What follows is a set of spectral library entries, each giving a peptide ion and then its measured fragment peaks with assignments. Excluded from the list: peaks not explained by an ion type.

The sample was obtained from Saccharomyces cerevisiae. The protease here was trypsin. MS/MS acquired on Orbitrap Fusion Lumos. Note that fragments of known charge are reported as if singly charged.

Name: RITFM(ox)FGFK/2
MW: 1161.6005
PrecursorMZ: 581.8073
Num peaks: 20
276.171 3 y2-H2O+
294.182 11 y2+
351.203 8 y3+
490.314 12 a4+
498.270 6 y4+
518.309 9 b4+
601.346 8 b5-CH4SO+
665.344 19 b5+
748.415 5 b6-CH4SO+
784.420 6 a6+
805.437 31 b7-CH4SO+
812.412 4 b6+
829.424 3 y7-CH4SO+
841.442 2 a7+
869.435 21 b7+
942.510 2 y8-CH4SO+
952.504 21 b8-CH4SO+
988.508 10 a8+
1016.503 13 b8+
1162.610 100 parent+
How sure: 99%